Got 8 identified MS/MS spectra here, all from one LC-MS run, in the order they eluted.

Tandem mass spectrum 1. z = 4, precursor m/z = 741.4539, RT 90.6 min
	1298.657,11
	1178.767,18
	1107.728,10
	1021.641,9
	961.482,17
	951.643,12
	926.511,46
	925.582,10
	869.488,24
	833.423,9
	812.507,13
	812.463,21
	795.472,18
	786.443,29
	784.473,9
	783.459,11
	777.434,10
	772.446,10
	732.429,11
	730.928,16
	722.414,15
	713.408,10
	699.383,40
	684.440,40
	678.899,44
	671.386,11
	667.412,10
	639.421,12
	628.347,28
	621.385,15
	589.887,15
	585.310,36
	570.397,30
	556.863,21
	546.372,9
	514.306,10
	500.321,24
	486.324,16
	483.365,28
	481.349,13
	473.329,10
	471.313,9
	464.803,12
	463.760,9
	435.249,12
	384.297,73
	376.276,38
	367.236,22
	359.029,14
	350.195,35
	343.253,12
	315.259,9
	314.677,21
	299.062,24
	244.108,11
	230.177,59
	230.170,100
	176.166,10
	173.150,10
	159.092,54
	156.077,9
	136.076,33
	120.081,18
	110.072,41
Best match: [TMT6plex]-K[TMT6plex]VQGGALEDSQLVAGVAFK[TMT6plex]K[TMT6plex] with an M+1 precursor, 99%
Explained intensity: 29%
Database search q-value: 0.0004
Ions assigned:
	1298.657,11 "?"
	1178.767,18 "y7"
	1107.728,10 "y6"
	1021.641,9 "?"
	961.482,17 "?"
	951.643,12 "y4"
	926.511,46 "?"
	925.582,10 "?"
	869.488,24 "?"
	833.423,9 "?"
	812.507,13 "?"
	812.463,21 "?"
	795.472,18 "?"
	786.443,29 "b11^2"
	784.473,9 "?"
	783.459,11 "?"
	777.434,10 "b11-18^2"
	772.446,10 "?"
	732.429,11 "?"
	730.928,16 "?"
	722.414,15 "b10^2"
	713.408,10 "b10-18^2"
	699.383,40 "?"
	684.440,40 "?"
	678.899,44 "b9^2"
	671.386,11 "?"
	667.412,10 "?"
	639.421,12 "y8^2"
	628.347,28 "?"
	621.385,15 "b8^2"
	589.887,15 "y7^2"
	585.310,36 "?"
	570.397,30 "?"
	556.863,21 "b7^2"
	546.372,9 "?"
	514.306,10 "?"
	500.321,24 "b6^2"
	486.324,16 "?"
	483.365,28 "?"
	481.349,13 "?"
	473.329,10 "?"
	471.313,9 "?"
	464.803,12 "b5^2"
	463.760,9 "?"
	435.249,12 "?"
	384.297,73 "?"
	376.276,38 "y1"
	367.236,22 "?"
	359.029,14 "?"
	350.195,35 "?"
	343.253,12 "?"
	315.259,9 "?"
	314.677,21 "?"
	299.062,24 "?"
	244.108,11 "?"
	230.177,59 "?"
	230.170,100 "whole tag"
	176.166,10 "?"
	173.150,10 "?"
	159.092,54 "?"
	156.077,9 "?"
	136.076,33 "?"
	120.081,18 "Imm-F"
	110.072,41 "?"

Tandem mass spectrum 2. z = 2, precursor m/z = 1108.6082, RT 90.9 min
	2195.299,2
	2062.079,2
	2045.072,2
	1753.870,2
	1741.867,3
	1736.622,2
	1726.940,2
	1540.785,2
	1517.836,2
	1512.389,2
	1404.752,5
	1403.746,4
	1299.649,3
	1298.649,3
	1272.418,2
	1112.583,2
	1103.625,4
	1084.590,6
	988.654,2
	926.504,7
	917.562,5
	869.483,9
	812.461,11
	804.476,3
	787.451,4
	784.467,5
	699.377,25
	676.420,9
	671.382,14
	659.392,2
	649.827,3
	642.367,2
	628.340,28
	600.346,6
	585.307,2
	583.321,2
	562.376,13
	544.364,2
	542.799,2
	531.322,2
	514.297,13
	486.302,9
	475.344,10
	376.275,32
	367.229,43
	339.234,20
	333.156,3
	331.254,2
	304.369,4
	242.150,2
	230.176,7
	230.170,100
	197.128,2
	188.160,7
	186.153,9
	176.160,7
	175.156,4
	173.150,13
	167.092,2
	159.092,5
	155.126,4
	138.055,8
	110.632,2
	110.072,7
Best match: [TMT6plex]-HFNALGGWGELQNSVK[TMT6plex] with an M+1 precursor, 99%
Explained intensity: 80%
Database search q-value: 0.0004
Ions assigned:
	2195.299,2 "?"
	2062.079,2 "?"
	2045.072,2 "?"
	1753.870,2 "?"
	1741.867,3 "?"
	1736.622,2 "?"
	1726.940,2 "?"
	1540.785,2 "?"
	1517.836,2 "?"
	1512.389,2 "?"
	1404.752,5 "y11 M+1"
	1403.746,4 "y11"
	1299.649,3 "b10 M+1"
	1298.649,3 "b10"
	1272.418,2 "?"
	1112.583,2 "b8"
	1103.625,4 "y8"
	1084.590,6 "a8"
	988.654,2 "?"
	926.504,7 "b7"
	917.562,5 "y6"
	869.483,9 "b6"
	812.461,11 "b5"
	804.476,3 "y5"
	787.451,4 "y5-17"
	784.467,5 "a5"
	699.377,25 "b4"
	676.420,9 "y4"
	671.382,14 "a4"
	659.392,2 "y4-17"
	649.827,3 "b10^2"
	642.367,2 "?"
	628.340,28 "b3"
	600.346,6 "a3"
	585.307,2 "b9^2"
	583.321,2 "?"
	562.376,13 "y3"
	544.364,2 "y3-18"
	542.799,2 "?"
	531.322,2 "?"
	514.297,13 "b2"
	486.302,9 "a2"
	475.344,10 "y2"
	376.275,32 "y1"
	367.229,43 "b1"
	339.234,20 "a1"
	333.156,3 "internal-FNA"
	331.254,2 "?"
	304.369,4 "?"
	242.150,2 "internal-LQ"
	230.176,7 "?"
	230.170,100 "whole tag"
	197.128,2 "?"
	188.160,7 "?"
	186.153,9 "?"
	176.160,7 "?"
	175.156,4 "?"
	173.150,13 "?"
	167.092,2 "?"
	159.092,5 "Imm-W"
	155.126,4 "?"
	138.055,8 "?"
	110.632,2 "?"
	110.072,7 "Imm-H"

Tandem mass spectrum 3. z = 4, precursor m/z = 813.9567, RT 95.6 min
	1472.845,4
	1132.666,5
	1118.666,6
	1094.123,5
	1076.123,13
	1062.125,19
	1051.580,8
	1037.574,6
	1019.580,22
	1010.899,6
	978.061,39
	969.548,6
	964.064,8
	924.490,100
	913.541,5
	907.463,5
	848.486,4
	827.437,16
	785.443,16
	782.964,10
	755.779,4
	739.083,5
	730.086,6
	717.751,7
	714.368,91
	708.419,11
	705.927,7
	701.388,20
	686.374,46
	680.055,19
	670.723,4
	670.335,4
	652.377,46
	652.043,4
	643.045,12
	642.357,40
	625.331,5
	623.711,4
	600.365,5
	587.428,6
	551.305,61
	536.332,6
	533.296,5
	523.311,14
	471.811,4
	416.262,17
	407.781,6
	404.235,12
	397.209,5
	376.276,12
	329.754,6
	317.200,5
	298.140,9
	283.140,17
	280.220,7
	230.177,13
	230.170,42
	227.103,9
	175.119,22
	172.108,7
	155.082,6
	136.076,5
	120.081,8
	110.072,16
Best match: [TMT6plex]-K[TMT6plex]VQQELSRPGMLEM[Oxidation]LLPGQPEAVAR with an M+1 precursor, 99%
Explained intensity: 49%
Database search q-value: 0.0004
Ions assigned:
	1472.845,4 "?"
	1132.666,5 "?"
	1118.666,6 "?"
	1094.123,5 "?"
	1076.123,13 "?"
	1062.125,19 "?"
	1051.580,8 "b14^2"
	1037.574,6 "y10"
	1019.580,22 "?"
	1010.899,6 "?"
	978.061,39 "b13^2"
	969.548,6 "b13-17^2"
	964.064,8 "?"
	924.490,100 "y9"
	913.541,5 "b12^2"
	907.463,5 "y9-17"
	848.486,4 "b11-17^2"
	827.437,16 "y8"
	785.443,16 "?"
	782.964,10 "b10-17^2"
	755.779,4 "?"
	739.083,5 "b15^3"
	730.086,6 "?"
	717.751,7 "?"
	714.368,91 "?"
	708.419,11 "?"
	705.927,7 "b8-17^2"
	701.388,20 "b14^3"
	686.374,46 "?"
	680.055,19 "?"
	670.723,4 "?"
	670.335,4 "?"
	652.377,46 "b13^3"
	652.043,4 "?"
	643.045,12 "?"
	642.357,40 "y6"
	625.331,5 "y6-17"
	623.711,4 "?"
	600.365,5 "?"
	587.428,6 "b1"
	551.305,61 "?"
	536.332,6 "b5^2"
	533.296,5 "?"
	523.311,14 "?"
	471.811,4 "b4^2"
	416.262,17 "y4"
	407.781,6 "b3^2"
	404.235,12 "?"
	397.209,5 "internal-PEAV"
	376.276,12 "?"
	329.754,6 "?"
	317.200,5 "?"
	298.140,9 "internal-PEA"
	283.140,17 "internal-PGQ"
	280.220,7 "?"
	230.177,13 "?"
	230.170,42 "whole tag"
	227.103,9 "internal-PE"
	175.119,22 "y1"
	172.108,7 "?"
	155.082,6 "internal-PG"
	136.076,5 "?"
	120.081,8 "?"
	110.072,16 "?"

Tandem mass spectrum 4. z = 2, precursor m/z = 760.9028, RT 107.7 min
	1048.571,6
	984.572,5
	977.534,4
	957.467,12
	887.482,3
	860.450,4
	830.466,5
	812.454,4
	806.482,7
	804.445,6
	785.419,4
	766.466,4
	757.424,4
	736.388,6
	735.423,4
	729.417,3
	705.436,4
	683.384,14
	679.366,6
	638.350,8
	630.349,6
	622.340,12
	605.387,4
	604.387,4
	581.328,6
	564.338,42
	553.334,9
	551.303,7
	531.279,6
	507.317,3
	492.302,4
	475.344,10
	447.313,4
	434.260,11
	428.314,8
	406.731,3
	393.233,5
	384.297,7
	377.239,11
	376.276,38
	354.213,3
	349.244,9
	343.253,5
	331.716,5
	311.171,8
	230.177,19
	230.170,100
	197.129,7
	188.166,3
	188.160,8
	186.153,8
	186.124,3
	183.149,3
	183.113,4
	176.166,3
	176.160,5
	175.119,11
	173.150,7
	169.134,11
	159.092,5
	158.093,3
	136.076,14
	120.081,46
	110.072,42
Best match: [TMT6plex]-FGFGFGN[Deamidated]GMK[TMT6plex], 99%
Explained intensity: 49%
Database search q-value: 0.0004
Ions assigned:
	1048.571,6 "?"
	984.572,5 "?"
	977.534,4 "?"
	957.467,12 "b7"
	887.482,3 "?"
	860.450,4 "?"
	830.466,5 "?"
	812.454,4 "?"
	806.482,7 "?"
	804.445,6 "?"
	785.419,4 "b5"
	766.466,4 "?"
	757.424,4 "a5"
	736.388,6 "y5"
	735.423,4 "?"
	729.417,3 "?"
	705.436,4 "?"
	683.384,14 "?"
	679.366,6 "y4"
	638.350,8 "b4"
	630.349,6 "?"
	622.340,12 "?"
	605.387,4 "?"
	604.387,4 "?"
	581.328,6 "b3"
	564.338,42 "y3"
	553.334,9 "a3"
	551.303,7 "?"
	531.279,6 "?"
	507.317,3 "y2"
	492.302,4 "?"
	475.344,10 "?"
	447.313,4 "?"
	434.260,11 "b2"
	428.314,8 "?"
	406.731,3 "?"
	393.233,5 "?"
	384.297,7 "?"
	377.239,11 "b1"
	376.276,38 "y1"
	354.213,3 "?"
	349.244,9 "a1"
	343.253,5 "?"
	331.716,5 "?"
	311.171,8 "?"
	230.177,19 "?"
	230.170,100 "whole tag"
	197.129,7 "?"
	188.166,3 "?"
	188.160,8 "?"
	186.153,8 "?"
	186.124,3 "?"
	183.149,3 "?"
	183.113,4 "?"
	176.166,3 "?"
	176.160,5 "?"
	175.119,11 "?"
	173.150,7 "?"
	169.134,11 "?"
	159.092,5 "?"
	158.093,3 "?"
	136.076,14 "?"
	120.081,46 "Imm-F"
	110.072,42 "?"

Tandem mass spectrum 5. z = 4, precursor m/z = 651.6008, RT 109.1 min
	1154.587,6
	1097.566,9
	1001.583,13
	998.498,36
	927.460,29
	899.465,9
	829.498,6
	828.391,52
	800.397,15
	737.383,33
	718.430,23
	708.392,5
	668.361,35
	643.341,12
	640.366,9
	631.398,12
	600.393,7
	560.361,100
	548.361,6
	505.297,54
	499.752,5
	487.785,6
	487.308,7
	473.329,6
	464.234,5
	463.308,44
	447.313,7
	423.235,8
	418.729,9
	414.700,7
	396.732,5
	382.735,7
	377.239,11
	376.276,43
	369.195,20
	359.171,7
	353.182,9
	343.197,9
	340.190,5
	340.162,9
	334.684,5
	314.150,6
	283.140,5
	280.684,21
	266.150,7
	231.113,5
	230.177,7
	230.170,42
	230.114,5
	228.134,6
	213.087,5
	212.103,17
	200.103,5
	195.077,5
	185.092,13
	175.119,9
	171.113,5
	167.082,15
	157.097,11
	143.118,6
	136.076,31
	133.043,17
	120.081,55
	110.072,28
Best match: [TMT6plex]-FQYC[Carbamidomethyl]VAVGAQTFPSVSAPSK[TMT6plex] with an M+1 precursor, 99%
Explained intensity: 73%
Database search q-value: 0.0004
Ions assigned:
	1154.587,6 "b8"
	1097.566,9 "b7"
	1001.583,13 "y8"
	998.498,36 "b6"
	927.460,29 "b5"
	899.465,9 "a5"
	829.498,6 "?"
	828.391,52 "b4"
	800.397,15 "a4"
	737.383,33 "?"
	718.430,23 "y5"
	708.392,5 "?"
	668.361,35 "b3"
	643.341,12 "?"
	640.366,9 "a3"
	631.398,12 "y4"
	600.393,7 "?"
	560.361,100 "y3"
	548.361,6 "?"
	505.297,54 "b2"
	499.752,5 "?"
	487.785,6 "?"
	487.308,7 "?"
	473.329,6 "?"
	464.234,5 "?"
	463.308,44 "y2"
	447.313,7 "?"
	423.235,8 "?"
	418.729,9 "?"
	414.700,7 "?"
	396.732,5 "?"
	382.735,7 "?"
	377.239,11 "b1"
	376.276,43 "y1"
	369.195,20 "?"
	359.171,7 "?"
	353.182,9 "?"
	343.197,9 "?"
	340.190,5 "?"
	340.162,9 "?"
	334.684,5 "?"
	314.150,6 "?"
	283.140,5 "?"
	280.684,21 "y3^2"
	266.150,7 "?"
	231.113,5 "?"
	230.177,7 "?"
	230.170,42 "whole tag"
	230.114,5 "internal-QT"
	228.134,6 "internal-AVG"
	213.087,5 "?"
	212.103,17 "internal-QT-18"
	200.103,5 "internal-AQ"
	195.077,5 "?"
	185.092,13 "internal-PS"
	175.119,9 "?"
	171.113,5 "internal-VA"
	167.082,15 "internal-PS-18"
	157.097,11 "internal-VG"
	143.118,6 "internal-VA-28"
	136.076,31 "Imm-Y"
	133.043,17 "Imm-C(cam)"
	120.081,55 "Imm-F"
	110.072,28 "?"

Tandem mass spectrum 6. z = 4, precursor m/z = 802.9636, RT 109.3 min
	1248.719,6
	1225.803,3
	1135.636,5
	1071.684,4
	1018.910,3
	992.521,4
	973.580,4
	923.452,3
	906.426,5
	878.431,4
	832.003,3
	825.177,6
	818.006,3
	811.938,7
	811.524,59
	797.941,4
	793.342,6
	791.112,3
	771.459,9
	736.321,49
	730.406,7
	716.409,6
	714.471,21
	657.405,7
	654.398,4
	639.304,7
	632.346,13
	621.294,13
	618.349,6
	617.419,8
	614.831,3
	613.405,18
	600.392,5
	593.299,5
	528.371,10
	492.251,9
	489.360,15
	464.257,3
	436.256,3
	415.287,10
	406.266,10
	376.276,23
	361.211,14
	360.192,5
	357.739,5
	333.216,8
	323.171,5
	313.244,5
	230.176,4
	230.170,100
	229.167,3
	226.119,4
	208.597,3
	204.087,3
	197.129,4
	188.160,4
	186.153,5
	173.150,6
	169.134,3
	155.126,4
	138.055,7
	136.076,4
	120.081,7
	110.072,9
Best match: [TMT6plex]-MMEN[Deamidated]GIK[TMT6plex]PVYVFDGK[TMT6plex]PPQLK[TMT6plex], 99%
Explained intensity: 79%
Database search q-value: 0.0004
Ions assigned:
	1248.719,6 "?"
	1225.803,3 "y7"
	1135.636,5 "?"
	1071.684,4 "?"
	1018.910,3 "?"
	992.521,4 "b13^2"
	973.580,4 "y13^2"
	923.452,3 "?"
	906.426,5 "b6"
	878.431,4 "a6"
	832.003,3 "?"
	825.177,6 "y16^3"
	818.006,3 "?"
	811.938,7 "b10^2"
	811.524,59 "y5"
	797.941,4 "?"
	793.342,6 "b5"
	791.112,3 "?"
	771.459,9 "?"
	736.321,49 "b4"
	730.406,7 "b9^2"
	716.409,6 "?"
	714.471,21 "y4"
	657.405,7 "?"
	654.398,4 "?"
	639.304,7 "?"
	632.346,13 "b7^2"
	621.294,13 "b3"
	618.349,6 "?"
	617.419,8 "y3"
	614.831,3 "?"
	613.405,18 "y7^2"
	600.392,5 "y3-17"
	593.299,5 "a3"
	528.371,10 "internal-GIK[TMT6plex]"
	492.251,9 "b2"
	489.360,15 "y2"
	464.257,3 "a2"
	436.256,3 "internal-PPQL"
	415.287,10 "internal-GK[TMT6plex]"
	406.266,10 "y5^2"
	376.276,23 "y1"
	361.211,14 "b1"
	360.192,5 "internal-PVY"
	357.739,5 "y4^2"
	333.216,8 "a1"
	323.171,5 "internal-PPQ"
	313.244,5 "?"
	230.176,4 "?"
	230.170,100 "whole tag"
	229.167,3 "?"
	226.119,4 "internal-PQ"
	208.597,3 "?"
	204.087,3 "?"
	197.129,4 "internal-PV"
	188.160,4 "?"
	186.153,5 "?"
	173.150,6 "?"
	169.134,3 "internal-PV-28"
	155.126,4 "?"
	138.055,7 "?"
	136.076,4 "Imm-Y"
	120.081,7 "Imm-F"
	110.072,9 "?"

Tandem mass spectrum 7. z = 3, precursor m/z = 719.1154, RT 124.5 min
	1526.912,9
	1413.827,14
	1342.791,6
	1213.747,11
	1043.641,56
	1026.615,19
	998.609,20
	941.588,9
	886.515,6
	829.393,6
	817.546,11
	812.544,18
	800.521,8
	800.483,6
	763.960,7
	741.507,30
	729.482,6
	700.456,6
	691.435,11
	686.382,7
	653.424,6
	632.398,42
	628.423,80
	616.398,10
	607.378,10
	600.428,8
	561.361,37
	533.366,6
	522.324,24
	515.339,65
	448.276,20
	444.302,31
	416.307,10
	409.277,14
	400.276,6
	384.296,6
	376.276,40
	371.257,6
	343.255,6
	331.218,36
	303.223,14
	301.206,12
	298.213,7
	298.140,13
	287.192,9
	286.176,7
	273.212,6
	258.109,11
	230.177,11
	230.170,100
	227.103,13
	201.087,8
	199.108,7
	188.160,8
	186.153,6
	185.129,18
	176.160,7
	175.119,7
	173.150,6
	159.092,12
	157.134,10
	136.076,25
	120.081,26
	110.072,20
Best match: [TMT6plex]-TIAIIAEGIPEALTRK[TMT6plex] with an M+1 precursor, 99%
Explained intensity: 70%
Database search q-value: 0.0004
Ions assigned:
	1526.912,9 "y12"
	1413.827,14 "y11"
	1342.791,6 "y10"
	1213.747,11 "y9"
	1043.641,56 "y7"
	1026.615,19 "y7-17"
	998.609,20 "b8"
	941.588,9 "b7"
	886.515,6 "?"
	829.393,6 "?"
	817.546,11 "y5"
	812.544,18 "b6"
	800.521,8 "y5-17"
	800.483,6 "?"
	763.960,7 "y12^2"
	741.507,30 "b5"
	729.482,6 "y4-17"
	700.456,6 "?"
	691.435,11 "?"
	686.382,7 "?"
	653.424,6 "?"
	632.398,42 "?"
	628.423,80 "b4"
	616.398,10 "y3-17"
	607.378,10 "y9^2"
	600.428,8 "a4"
	561.361,37 "?"
	533.366,6 "?"
	522.324,24 "y7^2"
	515.339,65 "b3"
	448.276,20 "?"
	444.302,31 "b2"
	416.307,10 "a2"
	409.277,14 "y5^2"
	400.276,6 "y5-18^2"
	384.296,6 "?"
	376.276,40 "y1"
	371.257,6 "?"
	343.255,6 "?"
	331.218,36 "b1"
	303.223,14 "a1"
	301.206,12 "?"
	298.213,7 "internal-IAI"
	298.140,13 "internal-PEA"
	287.192,9 "?"
	286.176,7 "internal-ALT"
	273.212,6 "?"
	258.109,11 "internal-AEG"
	230.177,11 "?"
	230.170,100 "whole tag"
	227.103,13 "internal-PE"
	201.087,8 "internal-AE"
	199.108,7 "internal-PE-28"
	188.160,8 "?"
	186.153,6 "?"
	185.129,18 "internal-IA"
	176.160,7 "?"
	175.119,7 "?"
	173.150,6 "?"
	159.092,12 "?"
	157.134,10 "internal-IA-28"
	136.076,25 "?"
	120.081,26 "?"
	110.072,20 "?"

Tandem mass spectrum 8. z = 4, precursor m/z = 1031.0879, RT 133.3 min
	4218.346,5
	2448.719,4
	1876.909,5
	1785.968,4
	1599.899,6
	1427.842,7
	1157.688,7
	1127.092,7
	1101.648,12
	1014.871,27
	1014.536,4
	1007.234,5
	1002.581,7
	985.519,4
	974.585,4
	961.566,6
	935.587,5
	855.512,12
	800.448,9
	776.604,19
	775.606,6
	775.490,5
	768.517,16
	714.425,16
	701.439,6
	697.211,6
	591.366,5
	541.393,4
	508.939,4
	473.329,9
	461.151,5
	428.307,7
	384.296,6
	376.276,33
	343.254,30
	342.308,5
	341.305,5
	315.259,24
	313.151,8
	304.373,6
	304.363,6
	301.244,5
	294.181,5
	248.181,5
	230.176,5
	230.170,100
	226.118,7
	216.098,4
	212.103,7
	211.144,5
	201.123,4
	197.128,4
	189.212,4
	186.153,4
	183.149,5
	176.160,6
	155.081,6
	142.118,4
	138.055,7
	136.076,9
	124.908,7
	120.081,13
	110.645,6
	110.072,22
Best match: [TMT6plex]-IPNTSLFVPLTVK[TMT6plex]PQGPSADGDVGAELTRPLDK[TMT6plex] with an M+1 precursor, 85%; alternatively something else, 15%
Explained intensity: 52%
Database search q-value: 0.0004
Ions assigned:
	4218.346,5 "?"
	2448.719,4 "?"
	1876.909,5 "?"
	1785.968,4 "y15"
	1599.899,6 "y13"
	1427.842,7 "y11"
	1157.688,7 "?"
	1127.092,7 "?"
	1101.648,12 "b8"
	1014.871,27 "?"
	1014.536,4 "?"
	1007.234,5 "y25^3"
	1002.581,7 "b7"
	985.519,4 "y17^2"
	974.585,4 "a7"
	961.566,6 "?"
	935.587,5 "?"
	855.512,12 "b6"
	800.448,9 "y13^2"
	776.604,19 "?"
	775.606,6 "?"
	775.490,5 "?"
	768.517,16 "internal-PLTVK[TMT6plex]"
	714.425,16 "y11^2"
	701.439,6 "y4"
	697.211,6 "?"
	591.366,5 "?"
	541.393,4 "?"
	508.939,4 "?"
	473.329,9 "?"
	461.151,5 "?"
	428.307,7 "?"
	384.296,6 "?"
	376.276,33 "y1"
	343.254,30 "b1"
	342.308,5 "?"
	341.305,5 "?"
	315.259,24 "a1"
	313.151,8 "internal-PNT"
	304.373,6 "?"
	304.363,6 "?"
	301.244,5 "?"
	294.181,5 "y3-17^2"
	248.181,5 "?"
	230.176,5 "?"
	230.170,100 "whole tag"
	226.118,7 "?"
	216.098,4 "?"
	212.103,7 "?"
	211.144,5 "?"
	201.123,4 "?"
	197.128,4 "?"
	189.212,4 "?"
	186.153,4 "?"
	183.149,5 "?"
	176.160,6 "?"
	155.081,6 "?"
	142.118,4 "?"
	138.055,7 "?"
	136.076,9 "?"
	124.908,7 "?"
	120.081,13 "Imm-F"
	110.645,6 "?"
	110.072,22 "?"

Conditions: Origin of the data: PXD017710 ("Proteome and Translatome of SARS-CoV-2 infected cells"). Sample source (organism): Homo sapiens. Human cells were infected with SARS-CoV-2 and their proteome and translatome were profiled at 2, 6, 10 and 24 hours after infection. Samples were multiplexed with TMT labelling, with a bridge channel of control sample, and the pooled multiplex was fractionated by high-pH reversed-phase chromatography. Recorded for this sample: run type: fraction series; material: cells; fraction: 7. Digest: trypsin. Which instrument and fragmentation? Q Exactive HF and HCD.